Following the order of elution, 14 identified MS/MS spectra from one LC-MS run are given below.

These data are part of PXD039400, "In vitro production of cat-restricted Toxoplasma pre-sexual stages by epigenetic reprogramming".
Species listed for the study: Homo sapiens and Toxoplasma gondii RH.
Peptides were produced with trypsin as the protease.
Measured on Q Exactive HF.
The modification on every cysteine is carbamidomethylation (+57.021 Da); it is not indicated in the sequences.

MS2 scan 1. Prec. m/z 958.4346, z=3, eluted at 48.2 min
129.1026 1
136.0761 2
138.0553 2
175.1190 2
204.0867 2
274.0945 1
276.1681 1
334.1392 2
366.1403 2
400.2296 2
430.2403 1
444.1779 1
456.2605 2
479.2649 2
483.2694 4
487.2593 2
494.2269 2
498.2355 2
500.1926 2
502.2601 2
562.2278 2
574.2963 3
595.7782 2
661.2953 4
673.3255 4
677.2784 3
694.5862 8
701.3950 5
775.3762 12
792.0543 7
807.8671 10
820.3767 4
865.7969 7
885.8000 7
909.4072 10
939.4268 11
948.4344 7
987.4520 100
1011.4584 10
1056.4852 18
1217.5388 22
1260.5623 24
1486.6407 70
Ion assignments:
mz,ion
136.0761,immonium Y
175.1190,y1
334.1392,b3-H2O
400.2296,y4
487.2593,y5
494.2269,y10 2+
574.2963,y6
775.3762,y8
807.8671,y16 2+
987.4520,y10
1056.4852,y21 2+
1260.5623,y13
1486.6407,y15
Shortlist: {"TSYSSAYSSSHVKPESADPDNSSSPGAR with an M+2 precursor": "highly likely, 90%"}
Modifications: none
Intensity explained: 64%
Bonds covered: 10 of 27
Protein: DnaJ domain-containing protein (BN1205_074290, A0A125YMY5)
Location: 117-144
Observed mass: 2872.282 Da (M+2 peak)

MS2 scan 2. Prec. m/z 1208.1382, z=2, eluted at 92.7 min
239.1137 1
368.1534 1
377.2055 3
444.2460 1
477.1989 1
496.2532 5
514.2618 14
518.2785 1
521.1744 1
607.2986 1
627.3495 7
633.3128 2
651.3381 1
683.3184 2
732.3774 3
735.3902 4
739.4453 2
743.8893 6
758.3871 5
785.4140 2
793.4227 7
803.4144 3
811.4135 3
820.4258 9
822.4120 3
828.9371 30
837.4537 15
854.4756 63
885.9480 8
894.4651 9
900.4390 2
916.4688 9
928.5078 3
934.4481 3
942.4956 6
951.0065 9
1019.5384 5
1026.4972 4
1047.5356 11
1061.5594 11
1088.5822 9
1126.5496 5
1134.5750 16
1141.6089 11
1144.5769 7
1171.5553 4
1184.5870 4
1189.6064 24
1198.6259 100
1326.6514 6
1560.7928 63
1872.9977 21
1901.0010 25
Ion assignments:
mz,ion
239.1137,internal HT
368.1534,internal HTE
377.2055,y3
496.2532,y4-H2O
514.2618,y4
627.3495,y5
633.3128,internal PHGNVQ
732.3774,y13 2+
735.3902,b13-NH3 2+
739.4453,b6
743.8893,b13 2+
758.3871,y6
793.4227,b14 2+
811.4135,y7-H2O
820.4258,b15-NH3 2+
828.9371,b15 2+
837.4537,b7-NH3
854.4756,b7
885.9480,b16-NH3 2+
894.4651,b16 2+
916.4688,y16 2+
928.5078,y8
942.4956,b17-NH3 2+
951.0065,b17 2+
1019.5384,b18 2+
1061.5594,b19-NH3 2+
1088.5822,b9
1134.5750,b20 2+
1198.6259,prec-H2O 2+
1560.7928,y14
1901.0010,b17
Shortlist: {"QLLLDRDPHGNVQVAMIHTEK with an M+1 precursor": "almost certain, 99%"}
Modifications: none
Intensity explained: 79%
Bonds covered: 12 of 20
Protein: Pyrophosphate--fructose 6-phosphate 1-phosphotransferase (BN1205_067980, B9Q857)
Location: 418-438
Observed mass: 2414.262 Da (M+1 peak)

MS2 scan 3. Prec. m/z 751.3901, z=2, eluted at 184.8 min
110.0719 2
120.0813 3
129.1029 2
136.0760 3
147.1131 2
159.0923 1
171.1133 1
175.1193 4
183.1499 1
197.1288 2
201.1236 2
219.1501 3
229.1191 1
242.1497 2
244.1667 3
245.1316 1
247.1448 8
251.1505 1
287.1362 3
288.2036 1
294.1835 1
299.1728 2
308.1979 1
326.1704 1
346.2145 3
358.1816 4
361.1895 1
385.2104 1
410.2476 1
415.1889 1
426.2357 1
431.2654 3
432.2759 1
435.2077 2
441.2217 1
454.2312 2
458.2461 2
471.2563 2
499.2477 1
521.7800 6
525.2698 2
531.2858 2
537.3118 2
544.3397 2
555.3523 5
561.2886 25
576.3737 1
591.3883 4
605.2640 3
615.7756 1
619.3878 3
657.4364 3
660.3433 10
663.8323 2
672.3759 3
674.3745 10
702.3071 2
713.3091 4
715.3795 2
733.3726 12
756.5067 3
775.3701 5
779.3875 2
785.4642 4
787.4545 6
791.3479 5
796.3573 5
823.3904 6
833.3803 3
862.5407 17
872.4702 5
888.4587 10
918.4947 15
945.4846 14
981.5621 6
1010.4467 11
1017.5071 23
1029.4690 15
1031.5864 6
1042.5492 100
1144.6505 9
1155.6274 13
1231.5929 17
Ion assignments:
mz,ion
159.0923,immonium W
171.1133,b2
175.1193,y1
385.2104,b4
441.2217,y3-NH3
458.2461,y3
660.3433,y5
775.3701,y6
888.4587,y7
1017.5071,y8
1231.5929,y10
Shortlist: {"GLVDVELDTTPWR with an M+1 precursor": "almost certain, 99%"}
Modifications: none
Intensity explained: 16%
Bonds covered: 9 of 12
Observed mass: 1500.766 Da (M+1 peak)

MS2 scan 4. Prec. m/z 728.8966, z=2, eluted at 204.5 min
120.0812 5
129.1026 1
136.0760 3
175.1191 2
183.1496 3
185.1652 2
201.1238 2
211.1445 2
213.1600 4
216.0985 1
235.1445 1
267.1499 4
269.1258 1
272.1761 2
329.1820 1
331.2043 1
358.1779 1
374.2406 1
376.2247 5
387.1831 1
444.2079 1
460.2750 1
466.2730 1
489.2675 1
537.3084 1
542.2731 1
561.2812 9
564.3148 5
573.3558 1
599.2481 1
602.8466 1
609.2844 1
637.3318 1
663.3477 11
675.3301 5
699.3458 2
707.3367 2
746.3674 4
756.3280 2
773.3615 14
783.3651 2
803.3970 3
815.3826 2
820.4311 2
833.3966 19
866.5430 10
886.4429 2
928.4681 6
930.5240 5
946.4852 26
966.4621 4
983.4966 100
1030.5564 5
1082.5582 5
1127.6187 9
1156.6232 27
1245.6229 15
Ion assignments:
mz,ion
129.1026,y1-H2O
216.0985,internal SAG
272.1761,a2
329.1820,internal LSAG
374.2406,y4
489.2675,y5
663.3477,y13-NH3 2+
675.3301,y7
746.3674,y8
815.3826,y9-H2O
833.3966,y9
928.4681,y10-H2O
946.4852,y10
1082.5582,b10
1156.6232,y12
Shortlist: {"LWPILSAGEDGLGK with an M+1 precursor": "almost certain, 99%"}
Modifications: none
Intensity explained: 32%
Bonds covered: 7 of 13
Protein: WD domain, G-beta repeat-containing protein (BN1205_094390, B6KA99)
Location: 712-725
Observed mass: 1455.779 Da (M+1 peak)

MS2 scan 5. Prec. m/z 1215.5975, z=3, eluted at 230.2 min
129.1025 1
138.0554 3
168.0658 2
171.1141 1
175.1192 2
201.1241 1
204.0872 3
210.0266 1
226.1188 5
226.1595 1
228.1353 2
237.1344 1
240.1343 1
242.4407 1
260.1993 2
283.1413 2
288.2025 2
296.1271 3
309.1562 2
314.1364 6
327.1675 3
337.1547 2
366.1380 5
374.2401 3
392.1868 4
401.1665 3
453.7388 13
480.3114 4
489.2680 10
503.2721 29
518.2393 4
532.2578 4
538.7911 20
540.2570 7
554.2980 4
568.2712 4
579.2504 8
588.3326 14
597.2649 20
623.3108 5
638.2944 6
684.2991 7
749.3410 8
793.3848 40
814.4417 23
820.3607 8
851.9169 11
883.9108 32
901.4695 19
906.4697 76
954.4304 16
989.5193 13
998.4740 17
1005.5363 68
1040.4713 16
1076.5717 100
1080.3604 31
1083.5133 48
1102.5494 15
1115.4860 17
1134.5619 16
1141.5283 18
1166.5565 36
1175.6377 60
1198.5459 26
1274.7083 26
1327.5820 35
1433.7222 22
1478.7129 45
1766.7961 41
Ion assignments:
mz,ion
129.1025,y1-H2O
171.1141,internal VA
226.1188,internal PQ
228.1353,internal NL
237.1344,b2
260.1993,y2
309.1562,internal PQT-H2O
314.1364,internal PTD
327.1675,internal PQT
374.2401,y3
401.1665,internal SPTD
453.7388,b9 2+
489.2680,y4
503.2721,b10 2+
538.7911,b11 2+
579.2504,b6-H2O
588.3326,y5
597.2649,b6
793.3848,b8
851.9169,y15-CH4SO 2+
883.9108,y15 2+
906.4697,b9
1005.5363,b10
1040.4713,y18 2+
1076.5717,b11
1083.5133,y9
1175.6377,b12
1198.5459,y10
1274.7083,b13
1327.5820,y11
Shortlist: {"VHSEGSPVIVAVVNSSPTDPQTIEDSM[Oxidation]NFVDNLK with an M+3 precursor": "highly likely, 85%", "VHSEGSPVIVAVVN[Deamidated]SSPTDPQTIEDSM[Oxidation]NFVDNLK with an M+2 precursor": "less likely, 15%"}
Deamidation and a 13C precursor both add about 1 Da.
Modifications: oxidation on M27
Intensity explained: 62%
Bonds covered: 17 of 33
Observed mass: 3643.771 Da (M+3 peak)

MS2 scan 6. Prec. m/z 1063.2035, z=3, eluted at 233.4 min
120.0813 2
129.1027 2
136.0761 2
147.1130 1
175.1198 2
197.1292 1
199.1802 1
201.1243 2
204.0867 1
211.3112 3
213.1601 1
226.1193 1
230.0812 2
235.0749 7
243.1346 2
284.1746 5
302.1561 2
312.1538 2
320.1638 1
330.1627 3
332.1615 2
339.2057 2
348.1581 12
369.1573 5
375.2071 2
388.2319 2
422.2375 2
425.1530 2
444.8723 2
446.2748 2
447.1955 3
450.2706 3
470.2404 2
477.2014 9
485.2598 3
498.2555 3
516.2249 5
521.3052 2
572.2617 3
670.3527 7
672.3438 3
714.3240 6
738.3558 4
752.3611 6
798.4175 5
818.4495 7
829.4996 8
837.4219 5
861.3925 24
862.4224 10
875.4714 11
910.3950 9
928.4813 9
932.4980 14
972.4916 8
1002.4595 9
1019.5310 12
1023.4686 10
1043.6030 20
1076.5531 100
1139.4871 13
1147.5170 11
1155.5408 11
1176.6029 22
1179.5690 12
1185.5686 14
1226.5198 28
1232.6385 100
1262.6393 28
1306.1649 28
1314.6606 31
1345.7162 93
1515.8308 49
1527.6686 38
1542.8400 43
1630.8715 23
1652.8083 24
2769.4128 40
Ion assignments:
mz,ion
136.0761,immonium Y
175.1198,y1
201.1243,internal SL
213.1601,internal VL
235.0749,b2
243.1346,internal LE
320.1638,a3
332.1615,internal PYA
348.1581,b3
388.2319,y4
477.2014,b4
818.4495,y8
875.4714,y9
932.4980,y10
1019.5310,y11
1076.5531,y12
1185.5686,b12-H2O
1232.6385,y14
1262.6393,y27 2+
1306.1649,y28 2+
1345.7162,y15
1515.8308,y17
1630.8715,y18
Shortlist: {"M[Oxidation]SLEVSGVGDVLESHDGILGVGSGGPYAVAAAR with an M+1 precursor": "almost certain, 99%"}
Modifications: oxidation on M1
Intensity explained: 52%
Bonds covered: 16 of 32
Protein: Heat shock protein HSLV, putative (BN1205_019710, B9Q6F6)
Location: 237-269
Observed mass: 3186.589 Da (M+1 peak)

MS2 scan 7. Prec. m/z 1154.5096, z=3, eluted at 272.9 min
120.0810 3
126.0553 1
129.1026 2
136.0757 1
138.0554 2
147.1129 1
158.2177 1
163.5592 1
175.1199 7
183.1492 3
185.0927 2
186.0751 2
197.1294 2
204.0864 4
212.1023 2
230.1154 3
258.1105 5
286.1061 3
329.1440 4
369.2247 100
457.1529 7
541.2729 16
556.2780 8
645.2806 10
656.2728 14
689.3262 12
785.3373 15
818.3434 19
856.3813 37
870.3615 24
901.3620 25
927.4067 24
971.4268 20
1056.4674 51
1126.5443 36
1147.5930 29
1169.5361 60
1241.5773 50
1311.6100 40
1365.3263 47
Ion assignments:
mz,ion
175.1199,y1
212.1023,b3-H2O
230.1154,b3
258.1105,internal QE
329.1440,internal QEA
369.2247,y3
541.2729,y5
785.3373,y7
818.3434,b8
856.3813,y8
927.4067,y9
1056.4674,y10
1169.5361,y11
1311.6100,y13
Shortlist: {"TAGEACDLLQEAEQEESESAAALEAAEDGDPPR with an M+2 precursor": "highly likely, 85%"}
Modifications: only the fixed ones
Intensity explained: 55%
Bonds covered: 11 of 32
Observed mass: 3460.507 Da (M+2 peak)

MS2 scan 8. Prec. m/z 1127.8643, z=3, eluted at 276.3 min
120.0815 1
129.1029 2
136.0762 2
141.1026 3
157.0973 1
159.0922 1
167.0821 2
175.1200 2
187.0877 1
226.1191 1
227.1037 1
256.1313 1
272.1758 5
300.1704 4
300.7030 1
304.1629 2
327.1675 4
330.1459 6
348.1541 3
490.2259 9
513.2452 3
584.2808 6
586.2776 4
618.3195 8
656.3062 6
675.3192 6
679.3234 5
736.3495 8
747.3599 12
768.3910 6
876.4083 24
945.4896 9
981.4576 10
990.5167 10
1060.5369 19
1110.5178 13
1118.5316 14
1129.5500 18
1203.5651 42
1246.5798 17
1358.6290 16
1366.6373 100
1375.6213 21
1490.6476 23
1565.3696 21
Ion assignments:
mz,ion
136.0762,immonium Y
159.0922,immonium W
175.1200,y1
256.1313,internal PSA
272.1758,a2
300.1704,b2
304.1629,y2
327.1675,internal PSAA
330.1459,internal PSY-H2O
348.1541,internal PSY
490.2259,y4
513.2452,internal PSAAW
584.2808,internal PSAAWA
586.2776,y10-H2O 2+
618.3195,y5
679.3234,y12-H2O 2+
747.3599,y6
876.4083,y7
1060.5369,y9
1110.5178,y20 2+
1203.5651,y21 2+
1246.5798,y11
1358.6290,y12-NH3
1366.6373,y25 2+
1375.6213,y12
1490.6476,y13
Shortlist: {"LWPSYPSAAWASTLLDEDEGEALEEKGEER with an M+3 precursor": "highly likely, 90%"}
Modifications: none
Intensity explained: 74%
Bonds covered: 14 of 29
Protein: Transcription initiation factor TFIID subunit 5, putative (BN1205_009680, B9QI17)
Location: 683-712
Observed mass: 3380.571 Da (M+3 peak)

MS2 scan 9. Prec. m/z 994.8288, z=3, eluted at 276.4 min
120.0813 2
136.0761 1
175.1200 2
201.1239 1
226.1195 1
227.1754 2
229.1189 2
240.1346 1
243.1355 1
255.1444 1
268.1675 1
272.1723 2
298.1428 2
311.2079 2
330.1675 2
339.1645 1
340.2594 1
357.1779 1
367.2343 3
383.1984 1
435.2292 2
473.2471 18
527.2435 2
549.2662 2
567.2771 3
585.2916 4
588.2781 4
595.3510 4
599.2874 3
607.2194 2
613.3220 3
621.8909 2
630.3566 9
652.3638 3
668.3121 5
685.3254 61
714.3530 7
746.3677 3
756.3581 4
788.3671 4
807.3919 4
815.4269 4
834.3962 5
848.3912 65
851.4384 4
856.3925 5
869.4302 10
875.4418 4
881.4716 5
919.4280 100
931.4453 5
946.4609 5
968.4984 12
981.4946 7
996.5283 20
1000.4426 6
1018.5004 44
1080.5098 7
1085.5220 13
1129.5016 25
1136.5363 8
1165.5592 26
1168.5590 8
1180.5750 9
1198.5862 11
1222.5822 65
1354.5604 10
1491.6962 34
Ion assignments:
mz,ion
120.0813,immonium F
136.0761,immonium Y
175.1200,y1
201.1239,a2
229.1189,b2
255.1444,y2-NH3
268.1675,internal PGL
272.1723,y2
330.1675,b3
357.1779,internal TPSA
367.2343,internal PGLV
473.2471,y4
567.2771,b6-H2O
585.2916,b6
588.2781,y5
595.3510,internal PGLVLD
668.3121,b7-H2O
685.3254,y6
834.3962,y15-NH3 2+
848.3912,y7
856.3925,b9-H2O
919.4280,y8
931.4453,b10
968.4984,y18-H2O 2+
1018.5004,y9
1085.5220,b12
1165.5592,y10
1180.5750,b13-H2O
1198.5862,b13
1222.5822,y11
Shortlist: {"VETPSATSTGPGLVLDSFGFVAYPDSNPR with an M+1 precursor": "almost certain, 99%"}
Modifications: none
Intensity explained: 69%
Bonds covered: 16 of 28
Protein: Putative transmembrane protein (BN1205_014290, A0A125YJ25)
Location: 1568-1596
Observed mass: 2981.465 Da (M+1 peak)

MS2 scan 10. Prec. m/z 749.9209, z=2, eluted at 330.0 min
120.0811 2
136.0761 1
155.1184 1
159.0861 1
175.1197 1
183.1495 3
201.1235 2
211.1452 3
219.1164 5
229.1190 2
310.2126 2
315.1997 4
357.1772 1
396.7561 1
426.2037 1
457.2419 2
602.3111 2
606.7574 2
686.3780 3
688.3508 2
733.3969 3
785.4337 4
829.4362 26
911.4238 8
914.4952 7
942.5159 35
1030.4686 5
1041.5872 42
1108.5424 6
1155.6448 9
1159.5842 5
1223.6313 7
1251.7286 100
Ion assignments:
mz,ion
120.0811,immonium F
175.1197,y1
183.1495,internal PI-CO
211.1452,internal PI
219.1164,a2
310.2126,internal VPI
457.2419,b4
829.4362,y7
942.5159,y8
1041.5872,y9
1251.7286,y11
Shortlist: {"M[Oxidation]VPIVLGGFFVFR with an M+1 precursor": "highly likely, 85%"}
Modifications: oxidation on M1
Intensity explained: 74%
Bonds covered: 5 of 12
Protein: UDP-galactose transporter family protein (BN1205_057930, B9QJ78)
Location: 183-195
Observed mass: 1497.827 Da (M+1 peak)

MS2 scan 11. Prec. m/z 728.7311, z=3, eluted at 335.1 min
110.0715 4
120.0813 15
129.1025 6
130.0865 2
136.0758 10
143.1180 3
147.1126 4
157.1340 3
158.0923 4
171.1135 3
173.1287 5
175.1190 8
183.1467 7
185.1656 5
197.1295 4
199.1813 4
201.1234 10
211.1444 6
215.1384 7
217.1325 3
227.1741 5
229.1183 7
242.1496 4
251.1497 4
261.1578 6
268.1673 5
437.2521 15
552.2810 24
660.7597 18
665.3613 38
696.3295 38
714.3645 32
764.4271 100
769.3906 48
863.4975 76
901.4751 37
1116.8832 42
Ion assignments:
mz,ion
120.0813,immonium F
136.0758,immonium Y
143.1180,internal LG-CO
158.0923,y1-NH3
171.1135,internal LG
175.1190,y1
197.1295,internal TL-H2O
201.1234,a2
215.1384,internal TL
229.1183,b2
437.2521,y3
552.2810,y4
665.3613,y5
764.4271,y6
863.4975,y7
Shortlist: {"VEFPATLGTGYALVVLDVYR with an M+1 precursor": "highly likely, 90%"}
Modifications: none
Intensity explained: 53%
Bonds covered: 7 of 19
Protein: Inhibitor of cysteine protease 2 (BN1205_020190, B9PFS7)
Location: 100-119
Observed mass: 2183.171 Da (M+1 peak)

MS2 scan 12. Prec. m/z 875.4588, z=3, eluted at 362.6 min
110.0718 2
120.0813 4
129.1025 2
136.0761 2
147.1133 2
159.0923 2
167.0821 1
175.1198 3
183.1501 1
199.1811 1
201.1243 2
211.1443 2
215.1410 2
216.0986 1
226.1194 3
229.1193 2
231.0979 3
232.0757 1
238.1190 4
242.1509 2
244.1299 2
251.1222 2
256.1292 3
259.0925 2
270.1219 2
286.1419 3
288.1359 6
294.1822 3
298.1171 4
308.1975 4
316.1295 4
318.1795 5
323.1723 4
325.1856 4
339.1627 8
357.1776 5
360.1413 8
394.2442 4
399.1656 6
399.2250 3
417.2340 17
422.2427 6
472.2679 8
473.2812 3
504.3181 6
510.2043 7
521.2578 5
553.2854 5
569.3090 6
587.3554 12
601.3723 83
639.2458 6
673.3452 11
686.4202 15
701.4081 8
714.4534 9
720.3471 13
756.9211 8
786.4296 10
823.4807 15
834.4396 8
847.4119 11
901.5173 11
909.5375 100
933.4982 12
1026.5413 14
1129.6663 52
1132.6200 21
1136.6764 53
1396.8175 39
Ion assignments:
mz,ion
110.0718,immonium H
120.0813,immonium F
129.1025,y1-H2O
147.1133,y1
159.0923,immonium W
244.1299,y2-NH3
288.1359,a2
294.1822,y6 2+
298.1171,b2-H2O
316.1295,b2
318.1795,y3
323.1723,internal PPQ
325.1856,internal PQV
360.1413,internal TEE
399.1656,b3-H2O
422.2427,internal PPQV
569.3090,internal PPQVF
587.3554,y6
686.4202,y7
823.4807,y8
909.5375,y17 2+
1136.6764,y11
1396.8175,y13
Shortlist: {"EWTEEMPPQVFISLLHVGLVGNK with an M+1 precursor": "highly likely, 90%"}
Modifications: none
Intensity explained: 43%
Bonds covered: 9 of 22
Protein: Immune mapped protein 1 (BN1205_014410, A0A0F7UTR7)
Location: 280-302
Observed mass: 2623.355 Da (M+1 peak)

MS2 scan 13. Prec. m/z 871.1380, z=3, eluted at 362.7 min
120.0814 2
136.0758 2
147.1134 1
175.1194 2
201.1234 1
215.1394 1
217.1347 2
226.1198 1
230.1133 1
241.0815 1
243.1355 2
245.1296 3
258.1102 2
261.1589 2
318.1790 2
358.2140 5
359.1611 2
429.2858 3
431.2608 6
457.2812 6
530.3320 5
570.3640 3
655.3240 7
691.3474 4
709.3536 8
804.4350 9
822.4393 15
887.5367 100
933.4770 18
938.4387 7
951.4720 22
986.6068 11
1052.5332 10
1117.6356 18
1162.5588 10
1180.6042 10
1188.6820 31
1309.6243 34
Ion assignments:
mz,ion
120.0814,immonium F
147.1134,y1
201.1234,internal LS
215.1394,internal EL-CO
217.1347,internal PF-CO
230.1133,internal TQ
241.0815,b2-H2O
243.1355,internal EL
245.1296,internal PF
258.1102,internal QE
261.1589,y2
318.1790,y3
358.2140,internal PFL
431.2608,y4
457.2812,internal VPFL
530.3320,y5
570.3640,internal PFLVL
655.3240,b11 2+
691.3474,b6-H2O
709.3536,b6
804.4350,b7-H2O
822.4393,b7
887.5367,y8
933.4770,b8-H2O
951.4720,b8
986.6068,y9
1052.5332,b9
1117.6356,y10
1162.5588,b10-H2O
1180.6042,b10
1188.6820,y11
1309.6243,b11
Shortlist: {"EELSHLLETQELAMVPFLVLGNK with an M+1 precursor": "almost certain, 99%"}
Modifications: none
Intensity explained: 96%
Bonds covered: 15 of 22
Protein: Putative small GTP-binding protein sar1 (BN1205_030830, B9PZP3)
Location: 108-130
Observed mass: 2610.392 Da (M+1 peak)

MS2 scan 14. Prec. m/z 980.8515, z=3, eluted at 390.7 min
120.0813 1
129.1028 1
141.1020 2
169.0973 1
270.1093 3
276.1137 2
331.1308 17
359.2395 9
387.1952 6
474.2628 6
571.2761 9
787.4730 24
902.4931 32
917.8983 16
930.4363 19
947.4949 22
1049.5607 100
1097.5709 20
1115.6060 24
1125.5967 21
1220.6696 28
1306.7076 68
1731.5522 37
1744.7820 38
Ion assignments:
mz,ion
120.0813,immonium F
141.1020,internal AP-CO
169.0973,internal AP
359.2395,y3
474.2628,y4
787.4730,y7
902.4931,y8
947.4949,b9
1049.5607,y9
1097.5709,b11-H2O
1115.6060,b11
1306.7076,y12
Shortlist: {"QPPM[Oxidation]PPVLAPAPASNFSGIFDSLLDALR with an M+3 precursor": "highly likely, 85%"}
Modifications: oxidation on M4
Intensity explained: 61%
Bonds covered: 8 of 27
Protein: RNA pseudouridine synthase domain containing protein (BN1205_108140, B9QMH6)
Location: 5235-5262
Observed mass: 2939.533 Da (M+3 peak)